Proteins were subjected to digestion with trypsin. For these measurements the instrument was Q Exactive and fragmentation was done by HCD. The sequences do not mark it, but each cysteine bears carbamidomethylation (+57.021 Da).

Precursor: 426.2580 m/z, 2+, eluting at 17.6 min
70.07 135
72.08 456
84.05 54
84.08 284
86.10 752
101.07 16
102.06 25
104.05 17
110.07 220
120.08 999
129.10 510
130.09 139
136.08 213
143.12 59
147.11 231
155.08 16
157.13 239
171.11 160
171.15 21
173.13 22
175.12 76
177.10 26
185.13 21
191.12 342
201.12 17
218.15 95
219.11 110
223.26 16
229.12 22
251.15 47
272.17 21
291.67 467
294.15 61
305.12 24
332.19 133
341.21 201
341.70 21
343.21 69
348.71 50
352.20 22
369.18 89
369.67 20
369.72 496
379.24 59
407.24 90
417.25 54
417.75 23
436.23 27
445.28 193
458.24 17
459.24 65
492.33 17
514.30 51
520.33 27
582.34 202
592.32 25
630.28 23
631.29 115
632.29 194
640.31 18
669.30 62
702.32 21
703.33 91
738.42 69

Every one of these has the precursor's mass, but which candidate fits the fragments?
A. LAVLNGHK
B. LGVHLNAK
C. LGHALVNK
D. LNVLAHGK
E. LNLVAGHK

Selected: B, LGVHLNAK.

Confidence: 99%
Peak assignments: 72.08 is immonium V | 84.08 is immonium K-NH3 | 86.10 is immonium L/I | 110.07 is immonium H | 129.10 is y1-H2O | 130.09 is y1-NH3 | 143.12 is a2 | 147.11 is y1 | 171.11 is b2 | 201.12 is y2-NH3 | 218.15 is y2 | 251.15 is internal HL | 291.67 is y5²⁺ | 294.15 is internal GVH | 332.19 is y3 | 341.21 is y6²⁺ | 369.72 is y7²⁺ | 379.24 is a4 | 407.24 is b4 | 417.25 is p-H2O²⁺ | 417.75 is p-NH3²⁺ | 436.23 is internal HLNA | 445.28 is y4 | 492.33 is a5 | 520.33 is b5 | 582.34 is y5 | 738.42 is y7